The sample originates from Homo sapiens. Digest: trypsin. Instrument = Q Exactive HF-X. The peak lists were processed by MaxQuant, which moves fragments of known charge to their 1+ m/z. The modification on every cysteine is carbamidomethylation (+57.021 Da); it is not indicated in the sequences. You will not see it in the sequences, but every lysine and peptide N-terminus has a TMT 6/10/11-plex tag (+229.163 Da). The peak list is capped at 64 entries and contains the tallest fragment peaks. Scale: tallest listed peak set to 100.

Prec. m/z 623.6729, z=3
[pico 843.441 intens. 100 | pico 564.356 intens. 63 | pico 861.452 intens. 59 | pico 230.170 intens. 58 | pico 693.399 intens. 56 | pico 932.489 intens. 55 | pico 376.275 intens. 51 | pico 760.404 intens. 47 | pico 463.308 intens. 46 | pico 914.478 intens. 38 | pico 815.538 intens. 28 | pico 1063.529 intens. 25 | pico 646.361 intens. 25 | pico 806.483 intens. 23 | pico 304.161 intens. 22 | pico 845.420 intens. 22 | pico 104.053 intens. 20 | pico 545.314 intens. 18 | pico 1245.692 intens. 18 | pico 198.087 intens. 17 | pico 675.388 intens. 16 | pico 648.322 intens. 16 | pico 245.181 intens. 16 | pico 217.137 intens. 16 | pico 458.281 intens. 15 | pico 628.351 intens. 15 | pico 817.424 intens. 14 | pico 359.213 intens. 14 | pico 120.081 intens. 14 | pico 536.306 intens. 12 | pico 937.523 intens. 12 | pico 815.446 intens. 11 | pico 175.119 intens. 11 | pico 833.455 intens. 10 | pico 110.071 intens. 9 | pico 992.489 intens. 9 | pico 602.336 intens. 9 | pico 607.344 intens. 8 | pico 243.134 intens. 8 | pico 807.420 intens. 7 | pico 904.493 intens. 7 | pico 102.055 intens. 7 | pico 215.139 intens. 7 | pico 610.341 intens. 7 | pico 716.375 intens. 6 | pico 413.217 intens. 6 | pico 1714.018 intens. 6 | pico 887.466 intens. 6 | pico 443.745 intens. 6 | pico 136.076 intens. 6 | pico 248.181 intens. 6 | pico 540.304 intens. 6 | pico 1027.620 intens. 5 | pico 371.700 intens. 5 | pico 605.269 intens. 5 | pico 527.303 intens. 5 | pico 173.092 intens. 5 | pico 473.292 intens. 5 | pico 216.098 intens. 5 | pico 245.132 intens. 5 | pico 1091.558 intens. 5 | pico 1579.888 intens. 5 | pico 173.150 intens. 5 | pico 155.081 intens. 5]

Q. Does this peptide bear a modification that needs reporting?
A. Yes, it has deamidation on Q10.

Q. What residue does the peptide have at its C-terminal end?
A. Lysine (K)

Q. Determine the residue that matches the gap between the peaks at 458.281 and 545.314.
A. Observed 87.033, residue mass 87.032, matched to serine (S).

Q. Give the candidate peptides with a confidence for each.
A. EVSTNTAMIQ(deam)TSK, probability 0.99

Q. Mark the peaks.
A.
376.275	y1
463.308	y2
564.356	y3
693.399	y4
806.483	y5
937.523	y6
359.213	b1
458.281	b2
545.314	b3
646.361	b4
760.404	b5
861.452	b6
932.489	b7
1063.529	b8
675.388	y4-H2O
527.303	b3-H2O
628.351	b4-H2O
843.441	b6-H2O
914.478	b7-H2O
833.455	a6
904.493	a7
155.081	TA-H2O internal
173.092	TA internal
198.087	TN-H2O internal
215.139	IQ(deam)-CO internal
216.098	TN internal
217.137	MI-CO internal
243.134	IQ(deam) internal
245.132	MI internal
102.055	imm(E)
104.053	imm(M)
230.170	cleaved tag

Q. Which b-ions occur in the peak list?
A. b1, b2, b3, b4, b5, b6, b7 and b8.

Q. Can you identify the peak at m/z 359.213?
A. Peak m/z 359.213 -> b1: the first residue (E), charge 1+.

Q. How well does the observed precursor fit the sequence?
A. The calculated m/z is 623.6728, so the error is +0.1 ppm.